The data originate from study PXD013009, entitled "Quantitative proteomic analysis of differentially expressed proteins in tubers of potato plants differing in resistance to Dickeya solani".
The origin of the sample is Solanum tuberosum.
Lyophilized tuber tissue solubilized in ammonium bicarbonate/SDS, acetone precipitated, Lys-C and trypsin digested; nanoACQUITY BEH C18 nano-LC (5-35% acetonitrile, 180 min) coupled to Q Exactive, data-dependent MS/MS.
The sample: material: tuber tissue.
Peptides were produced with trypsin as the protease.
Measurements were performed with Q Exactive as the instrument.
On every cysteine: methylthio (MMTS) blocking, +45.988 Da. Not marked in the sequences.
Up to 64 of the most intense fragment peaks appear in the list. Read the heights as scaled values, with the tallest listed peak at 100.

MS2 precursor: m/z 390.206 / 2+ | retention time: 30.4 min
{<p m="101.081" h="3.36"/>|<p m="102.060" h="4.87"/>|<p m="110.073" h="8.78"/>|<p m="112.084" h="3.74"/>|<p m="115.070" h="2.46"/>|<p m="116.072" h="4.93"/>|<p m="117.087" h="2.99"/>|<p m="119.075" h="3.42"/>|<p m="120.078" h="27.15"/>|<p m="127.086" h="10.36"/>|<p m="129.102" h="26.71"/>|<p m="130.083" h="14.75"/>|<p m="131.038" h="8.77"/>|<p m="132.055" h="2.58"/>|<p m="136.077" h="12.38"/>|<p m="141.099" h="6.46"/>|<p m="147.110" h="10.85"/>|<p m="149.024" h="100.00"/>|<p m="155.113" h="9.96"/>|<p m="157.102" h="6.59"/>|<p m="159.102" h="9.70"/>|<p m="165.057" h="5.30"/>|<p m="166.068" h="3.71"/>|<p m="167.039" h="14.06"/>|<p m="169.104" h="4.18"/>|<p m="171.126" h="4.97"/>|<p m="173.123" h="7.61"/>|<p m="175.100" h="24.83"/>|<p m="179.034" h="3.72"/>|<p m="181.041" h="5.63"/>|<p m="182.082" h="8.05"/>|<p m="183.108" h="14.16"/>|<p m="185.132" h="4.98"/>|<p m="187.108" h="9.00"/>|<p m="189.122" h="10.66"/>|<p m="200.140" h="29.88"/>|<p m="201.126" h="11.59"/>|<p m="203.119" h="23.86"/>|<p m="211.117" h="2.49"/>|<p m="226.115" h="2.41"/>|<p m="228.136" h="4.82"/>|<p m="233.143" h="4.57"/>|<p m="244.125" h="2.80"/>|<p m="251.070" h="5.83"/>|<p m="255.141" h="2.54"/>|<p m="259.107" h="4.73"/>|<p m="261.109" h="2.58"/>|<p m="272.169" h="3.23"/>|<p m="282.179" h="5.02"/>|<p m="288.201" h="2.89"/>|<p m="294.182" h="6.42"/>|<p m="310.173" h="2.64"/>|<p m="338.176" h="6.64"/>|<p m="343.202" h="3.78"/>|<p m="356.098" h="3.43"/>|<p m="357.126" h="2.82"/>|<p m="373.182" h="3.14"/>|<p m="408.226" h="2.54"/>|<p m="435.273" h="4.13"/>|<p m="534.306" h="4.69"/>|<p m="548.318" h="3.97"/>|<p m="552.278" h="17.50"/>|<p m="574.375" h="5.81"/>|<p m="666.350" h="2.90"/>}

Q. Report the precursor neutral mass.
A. Applying (m/z − 1.00728) × 2 yields 778.397 Da.

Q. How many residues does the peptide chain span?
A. 7 residues long.

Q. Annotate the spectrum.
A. 147.11 = y1; 294.18 = y2; 408.23 = y3; 552.28 = y5; 228.14 = b2; 129.10 = y1-H2O; 200.14 = a2; 120.08 = imm. F

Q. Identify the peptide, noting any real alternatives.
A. NIGSNFK
Confidence: high, 90%

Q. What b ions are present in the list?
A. b2.